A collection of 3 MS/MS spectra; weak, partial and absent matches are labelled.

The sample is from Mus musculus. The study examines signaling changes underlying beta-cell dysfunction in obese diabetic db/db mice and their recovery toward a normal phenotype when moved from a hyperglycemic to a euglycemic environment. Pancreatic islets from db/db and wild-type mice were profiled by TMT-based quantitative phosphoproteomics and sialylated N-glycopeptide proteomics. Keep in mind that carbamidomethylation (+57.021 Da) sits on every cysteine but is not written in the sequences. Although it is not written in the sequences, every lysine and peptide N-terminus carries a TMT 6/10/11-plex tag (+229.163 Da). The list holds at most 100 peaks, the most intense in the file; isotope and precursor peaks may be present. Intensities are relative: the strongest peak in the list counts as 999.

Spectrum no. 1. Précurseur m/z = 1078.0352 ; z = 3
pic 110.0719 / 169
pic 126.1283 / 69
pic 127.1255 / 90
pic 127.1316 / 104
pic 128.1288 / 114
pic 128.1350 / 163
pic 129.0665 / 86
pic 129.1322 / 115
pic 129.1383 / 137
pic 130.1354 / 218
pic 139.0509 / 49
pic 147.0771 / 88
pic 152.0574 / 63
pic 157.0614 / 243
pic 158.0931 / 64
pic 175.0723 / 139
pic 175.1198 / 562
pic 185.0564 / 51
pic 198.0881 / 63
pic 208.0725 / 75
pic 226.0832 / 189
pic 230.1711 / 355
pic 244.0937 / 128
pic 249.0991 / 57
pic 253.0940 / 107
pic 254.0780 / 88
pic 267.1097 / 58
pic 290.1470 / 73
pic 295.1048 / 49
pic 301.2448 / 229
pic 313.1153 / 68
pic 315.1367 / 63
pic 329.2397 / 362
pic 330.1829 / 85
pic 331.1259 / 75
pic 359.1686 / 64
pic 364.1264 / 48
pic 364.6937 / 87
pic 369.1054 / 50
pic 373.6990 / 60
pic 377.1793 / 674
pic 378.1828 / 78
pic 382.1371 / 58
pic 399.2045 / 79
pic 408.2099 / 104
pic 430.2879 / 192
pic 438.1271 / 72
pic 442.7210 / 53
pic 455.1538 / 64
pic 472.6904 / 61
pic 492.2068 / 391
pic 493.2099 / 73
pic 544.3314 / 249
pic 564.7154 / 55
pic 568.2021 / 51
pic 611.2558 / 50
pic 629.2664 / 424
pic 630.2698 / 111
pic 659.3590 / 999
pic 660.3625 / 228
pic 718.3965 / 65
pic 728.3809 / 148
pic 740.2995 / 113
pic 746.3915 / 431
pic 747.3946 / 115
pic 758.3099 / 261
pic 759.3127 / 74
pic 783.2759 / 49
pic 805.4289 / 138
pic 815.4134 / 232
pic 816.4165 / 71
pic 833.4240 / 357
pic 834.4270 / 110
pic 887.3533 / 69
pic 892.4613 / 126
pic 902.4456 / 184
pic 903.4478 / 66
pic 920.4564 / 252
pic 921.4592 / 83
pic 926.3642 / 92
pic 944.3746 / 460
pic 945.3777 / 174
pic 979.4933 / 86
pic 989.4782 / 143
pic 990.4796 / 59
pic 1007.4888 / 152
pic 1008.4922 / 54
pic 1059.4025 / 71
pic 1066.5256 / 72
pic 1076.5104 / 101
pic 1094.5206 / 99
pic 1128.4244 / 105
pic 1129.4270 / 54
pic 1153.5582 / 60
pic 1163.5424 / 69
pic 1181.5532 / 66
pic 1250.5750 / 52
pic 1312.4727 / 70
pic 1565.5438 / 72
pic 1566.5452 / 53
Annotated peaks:
110.0719: imm. H
126.1283: reporter ion
127.1255: reporter ion
127.1316: reporter ion
128.1288: reporter ion
128.1350: reporter ion
129.1322: reporter ion
129.1383: reporter ion
130.1354: reporter ion
147.0771: int. SS-CO
157.0614: int. SS-H2O
158.0931: y1-NH3
175.0723: int. SS
175.1198: y1
230.1711: intact tag
249.0991: int. EH-H2O
253.0940: int. HD
267.1097: int. EH
290.1470: y2
301.2448: a1
313.1153: int. TND-H2O
315.1367: y5^2
329.2397: b1
331.1259: int. TND
359.1686: y3-H2O
364.1264: int. EHD-H2O
377.1793: y3
378.1828: y3 iso1
382.1371: int. EHD
430.2879: b2
455.1538: int. HDSD
472.6904: y8^2
492.2068: y4
493.2099: y4 iso1
544.3314: b3
564.7154: y10-H3PO4^2
611.2558: y5-H2O
629.2664: y5
630.2698: y5 iso1
659.3590: b4
660.3625: b4 iso1
718.3965: a5
728.3809: b5-H2O
740.2995: y6-H2O
746.3915: b5
747.3946: b5 iso1
758.3099: y6
759.3127: y6 iso1
805.4289: a6
815.4134: b6-H2O
816.4165: b6-H2O iso1
833.4240: b6
834.4270: b6 iso1
887.3533: y7
892.4613: a7
902.4456: b7-H2O
903.4478: b7-H2O iso1
920.4564: b7
921.4592: b7 iso1
926.3642: y8-H2O
944.3746: y8
945.3777: y8 iso1
979.4933: a8
989.4782: b8-H2O
990.4796: b8-H2O iso1
1007.4888: b8
1008.4922: b8 iso1
1059.4025: y9
1066.5256: a9
1094.5206: b9
1128.4244: y10-H3PO4
1129.4270: y10-H3PO4 iso1
1163.5424: b10-H3PO4
1250.5750: b11-H3PO4
Candidates, best first:
- VTNDSSSSSS(+79.97)SSSSDS(+79.97)DS(+79.97)DGEEHDSDR: possible, 45%
- VTNDSSSSSS(+79.97)SSSS(+79.97)DSDS(+79.97)DGEEHDSDR: unlikely, 20%
- VTNDSSSSSS(+79.97)SSS(+79.97)SDSDS(+79.97)DGEEHDSDR: unlikely, 15%
- VTNDSSSSSS(+79.97)SS(+79.97)SSDSDS(+79.97)DGEEHDSDR: unlikely, 10%

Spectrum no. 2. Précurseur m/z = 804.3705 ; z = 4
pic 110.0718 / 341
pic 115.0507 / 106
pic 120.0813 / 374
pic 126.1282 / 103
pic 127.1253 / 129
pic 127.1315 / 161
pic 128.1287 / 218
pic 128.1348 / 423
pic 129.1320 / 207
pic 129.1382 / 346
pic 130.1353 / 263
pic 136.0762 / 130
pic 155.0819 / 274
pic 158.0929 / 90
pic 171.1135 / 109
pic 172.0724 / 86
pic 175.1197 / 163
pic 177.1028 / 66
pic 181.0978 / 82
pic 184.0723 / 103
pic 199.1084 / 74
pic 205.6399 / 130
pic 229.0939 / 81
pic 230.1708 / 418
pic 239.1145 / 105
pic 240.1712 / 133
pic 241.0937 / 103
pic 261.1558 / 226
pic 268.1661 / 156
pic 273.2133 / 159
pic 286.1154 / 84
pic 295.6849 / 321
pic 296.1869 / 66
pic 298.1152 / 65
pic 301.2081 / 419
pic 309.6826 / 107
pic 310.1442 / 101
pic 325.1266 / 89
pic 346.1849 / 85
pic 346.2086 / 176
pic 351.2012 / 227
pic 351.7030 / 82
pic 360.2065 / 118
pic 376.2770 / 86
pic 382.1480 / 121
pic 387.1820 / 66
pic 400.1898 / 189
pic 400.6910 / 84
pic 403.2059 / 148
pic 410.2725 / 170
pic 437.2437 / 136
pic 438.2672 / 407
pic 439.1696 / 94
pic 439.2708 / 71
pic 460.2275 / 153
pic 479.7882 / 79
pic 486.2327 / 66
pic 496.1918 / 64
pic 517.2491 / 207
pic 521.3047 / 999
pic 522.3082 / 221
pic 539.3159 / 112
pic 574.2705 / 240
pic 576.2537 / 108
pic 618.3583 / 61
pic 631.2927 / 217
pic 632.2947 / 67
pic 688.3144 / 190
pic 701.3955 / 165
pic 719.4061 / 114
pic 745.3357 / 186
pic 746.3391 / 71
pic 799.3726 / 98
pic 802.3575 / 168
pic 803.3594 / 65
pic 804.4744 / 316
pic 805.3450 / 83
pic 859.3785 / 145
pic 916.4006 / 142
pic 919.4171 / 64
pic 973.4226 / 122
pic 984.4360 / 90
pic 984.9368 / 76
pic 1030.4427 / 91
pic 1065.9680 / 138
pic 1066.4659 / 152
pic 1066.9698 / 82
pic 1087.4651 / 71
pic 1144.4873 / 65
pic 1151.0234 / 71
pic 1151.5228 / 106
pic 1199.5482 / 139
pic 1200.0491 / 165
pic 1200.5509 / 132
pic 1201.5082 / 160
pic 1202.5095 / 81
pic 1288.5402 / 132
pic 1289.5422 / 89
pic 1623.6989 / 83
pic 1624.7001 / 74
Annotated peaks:
110.0718: imm. H
115.0507: int. GG
126.1282: reporter ion
127.1253: reporter ion
127.1315: reporter ion
128.1287: reporter ion
128.1348: reporter ion
129.1320: reporter ion
129.1382: reporter ion
130.1353: reporter ion
136.0762: imm. Y
155.0819: int. PG
158.0929: y1-NH3
171.1135: int. GI
172.0724: int. GGG
175.1197: y1
181.0978: int. PT-H2O
199.1084: int. PT
229.0939: int. GGGG
230.1708: intact tag
239.1145: int. TH
261.1558: b3-H3PO4^2
268.1661: int. PGI
273.2133: a1
301.2081: b1
309.6826: b4-H3PO4^2
310.1442: b3^2
346.1849: y4
360.2065: b5-H3PO4^2
400.1898: b5-H2O^2
400.6910: b5-H2O^2 iso1
403.2059: y5
410.2725: a2
437.2437: b7-H3PO4^2
438.2672: b2
439.2708: b2 iso1
460.2275: y6
486.2327: b7^2
517.2491: y7
521.3047: b3-H3PO4
522.3082: b3-H3PO4 iso1
574.2705: y8
618.3583: b4-H3PO4
631.2927: y9
632.2947: y9 iso1
688.3144: y10
719.4061: b5-H3PO4
745.3357: y11
746.3391: y11 iso1
799.3726: b5-H2O
802.3575: y12
803.3594: y12 iso1
859.3785: y13
916.4006: y14
973.4226: y15
984.4360: y26^2
984.9368: y26^2 iso1
1030.4427: y16
1065.9680: y27^2
1066.4659: y27^2 iso1
1066.9698: y27^2 iso2
1087.4651: y17
1144.4873: y18
1151.0234: y29^2
1151.5228: y29^2 iso1
1199.5482: y30^2
1200.0491: y30^2 iso1
1200.5509: y30^2 iso2
1201.5082: y19
1202.5095: y19 iso1
1288.5402: y20
1289.5422: y20 iso1
1623.6989: y23
1624.7001: y23 iso1
Candidates, best first:
- AHT(+79.97)PTPGIYMGRPTHSGGGGGGGGGGGGGGGGGGR: likely, 80%
- AHTPT(+79.97)PGIYMGRPTHSGGGGGGGGGGGGGGGGGGR: unlikely, 20%

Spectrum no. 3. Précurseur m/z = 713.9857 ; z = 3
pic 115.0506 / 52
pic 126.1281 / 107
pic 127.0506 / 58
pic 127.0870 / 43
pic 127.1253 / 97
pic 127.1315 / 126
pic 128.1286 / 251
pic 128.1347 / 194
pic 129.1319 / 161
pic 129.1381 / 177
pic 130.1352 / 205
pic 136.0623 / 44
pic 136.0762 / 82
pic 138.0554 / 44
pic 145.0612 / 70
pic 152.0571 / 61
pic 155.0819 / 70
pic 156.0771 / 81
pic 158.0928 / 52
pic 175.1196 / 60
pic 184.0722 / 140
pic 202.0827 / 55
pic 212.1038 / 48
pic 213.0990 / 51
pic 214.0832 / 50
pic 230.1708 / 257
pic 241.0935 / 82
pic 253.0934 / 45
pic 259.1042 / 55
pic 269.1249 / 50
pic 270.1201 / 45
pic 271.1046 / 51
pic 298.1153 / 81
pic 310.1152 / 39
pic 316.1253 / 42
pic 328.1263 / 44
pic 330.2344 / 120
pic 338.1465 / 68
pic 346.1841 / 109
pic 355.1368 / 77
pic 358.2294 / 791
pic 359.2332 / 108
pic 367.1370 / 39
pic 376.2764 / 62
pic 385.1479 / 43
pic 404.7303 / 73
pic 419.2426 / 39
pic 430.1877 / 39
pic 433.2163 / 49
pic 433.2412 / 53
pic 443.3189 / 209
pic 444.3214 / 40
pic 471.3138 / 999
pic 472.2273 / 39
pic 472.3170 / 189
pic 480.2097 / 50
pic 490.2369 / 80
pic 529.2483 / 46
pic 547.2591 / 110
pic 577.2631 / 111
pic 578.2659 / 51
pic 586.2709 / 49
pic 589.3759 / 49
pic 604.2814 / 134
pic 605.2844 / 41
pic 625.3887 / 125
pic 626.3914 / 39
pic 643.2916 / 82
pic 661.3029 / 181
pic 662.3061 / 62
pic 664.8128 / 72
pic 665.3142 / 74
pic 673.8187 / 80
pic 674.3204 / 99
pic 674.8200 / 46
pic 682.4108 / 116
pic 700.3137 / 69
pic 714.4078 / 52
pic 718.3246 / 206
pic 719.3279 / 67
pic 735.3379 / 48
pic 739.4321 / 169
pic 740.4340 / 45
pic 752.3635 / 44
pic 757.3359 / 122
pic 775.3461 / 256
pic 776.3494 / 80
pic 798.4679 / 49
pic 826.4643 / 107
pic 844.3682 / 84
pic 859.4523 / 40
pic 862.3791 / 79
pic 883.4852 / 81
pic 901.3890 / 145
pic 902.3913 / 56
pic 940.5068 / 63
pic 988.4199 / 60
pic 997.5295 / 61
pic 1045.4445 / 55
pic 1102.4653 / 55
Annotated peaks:
115.0506: int. GG
126.1281: reporter ion
127.0506: int. GS-H2O
127.0870: int. PG-CO
127.1253: reporter ion
127.1315: reporter ion
128.1286: reporter ion
128.1347: reporter ion
129.1319: reporter ion
129.1381: reporter ion
130.1352: reporter ion
145.0612: int. GS
155.0819: int. PG
158.0928: y1-NH3
175.1196: y1
184.0722: int. GGS-H2O
202.0827: int. GGS
212.1038: int. PGG
230.1708: intact tag
259.1042: int. GGGS
269.1249: int. PGGG
330.2344: a1
346.1841: y4
358.2294: b1
359.2332: b1 iso1
433.2163: y5
443.3189: a2
444.3214: a2 iso1
471.3138: b2
472.2273: y6-H2O
472.3170: b2 iso1
490.2369: y6
529.2483: y7-H2O
547.2591: y7
586.2709: y8-H2O
604.2814: y8
605.2844: y8 iso1
625.3887: b4
626.3914: b4 iso1
643.2916: y9-H2O
661.3029: y9
662.3061: y9 iso1
682.4108: b5
700.3137: y10-H2O
718.3246: y10
719.3279: y10 iso1
739.4321: b6
740.4340: b6 iso1
757.3359: y11-H2O
775.3461: y11
776.3494: y11 iso1
798.4679: a7
826.4643: b7
844.3682: y12-H3PO4
883.4852: b8
901.3890: y13-H3PO4
902.3913: y13-H3PO4 iso1
940.5068: b9
988.4199: y14-H3PO4
997.5295: b10
1045.4445: y15-H3PO4
1102.4653: y16-H3PO4
Candidates, best first:
- QIPGGGSGGGGSGS(+79.97)GGGGGGSGGGR: possible, 60%
- QIPGGGSGGGGS(+79.97)GSGGGGGGSGGGR: possible, 40%